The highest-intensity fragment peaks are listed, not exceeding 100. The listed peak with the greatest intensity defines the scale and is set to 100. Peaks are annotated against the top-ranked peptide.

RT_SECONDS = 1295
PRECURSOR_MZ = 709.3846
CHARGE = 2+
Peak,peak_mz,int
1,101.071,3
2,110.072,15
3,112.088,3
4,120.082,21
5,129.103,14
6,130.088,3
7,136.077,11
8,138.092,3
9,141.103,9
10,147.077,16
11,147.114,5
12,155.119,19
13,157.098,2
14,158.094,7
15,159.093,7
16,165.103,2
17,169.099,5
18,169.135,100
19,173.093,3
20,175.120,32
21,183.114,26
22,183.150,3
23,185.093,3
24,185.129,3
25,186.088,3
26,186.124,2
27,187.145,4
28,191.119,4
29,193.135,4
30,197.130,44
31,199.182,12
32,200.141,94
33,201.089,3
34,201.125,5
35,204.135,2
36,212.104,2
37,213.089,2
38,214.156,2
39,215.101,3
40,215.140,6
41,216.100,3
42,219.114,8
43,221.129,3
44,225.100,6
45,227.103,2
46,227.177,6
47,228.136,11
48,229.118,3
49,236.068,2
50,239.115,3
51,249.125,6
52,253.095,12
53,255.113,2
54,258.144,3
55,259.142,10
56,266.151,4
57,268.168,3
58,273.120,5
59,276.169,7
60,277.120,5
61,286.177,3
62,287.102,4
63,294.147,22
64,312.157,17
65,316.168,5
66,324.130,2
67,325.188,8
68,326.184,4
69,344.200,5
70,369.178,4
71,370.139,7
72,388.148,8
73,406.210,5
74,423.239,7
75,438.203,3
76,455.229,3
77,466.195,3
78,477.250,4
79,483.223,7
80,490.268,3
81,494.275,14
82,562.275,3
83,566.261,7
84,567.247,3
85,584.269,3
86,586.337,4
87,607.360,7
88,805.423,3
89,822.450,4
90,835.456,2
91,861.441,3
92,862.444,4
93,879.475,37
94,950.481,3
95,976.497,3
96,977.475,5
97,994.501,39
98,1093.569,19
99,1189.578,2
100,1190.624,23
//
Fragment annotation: 112.088 immonium R-NH3 | 120.082 immonium F | 158.094 y1-NH3 | 175.120 y1 | 200.141 a2 | 228.136 b2 | 259.142 y2-NH3 | 268.168 internal TIA-H2O | 273.120 internal GNT | 276.169 y2 | 286.177 internal TIA | 287.102 internal DGN | 312.157 internal PVD | 325.188 b3 | 369.178 internal PVDG | 388.148 internal DGNT | 406.210 y3-NH3 | 423.239 y3 | 477.250 y4-NH3 | 483.223 internal PVDGN | 494.275 y4 | 584.269 internal PVDGNT | 607.360 y5 | 805.423 y7-NH3 | 822.450 y7 | 862.444 y8-NH3 | 879.475 y8 | 976.497 y9-H2O | 977.475 y9-NH3 | 994.501 y9 | 1093.569 y10 | 1190.624 y11
Best match: NLPVDGNTIAFTR [near certain]
Modifications: none
Molecular formula: C62H100N18O20
Intensity explained: 45%
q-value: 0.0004
Residues whose order the peaks leave open: N1-L2, N7-T8

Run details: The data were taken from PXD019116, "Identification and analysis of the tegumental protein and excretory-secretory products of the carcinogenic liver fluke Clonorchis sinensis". Species in the dataset: Rattus norvegicus and Clonorchis sinensis. Sample conditions: time: adult stage. Digestion protease: trypsin. The mass spectrometer used for acquisition was LTQ Orbitrap Elite.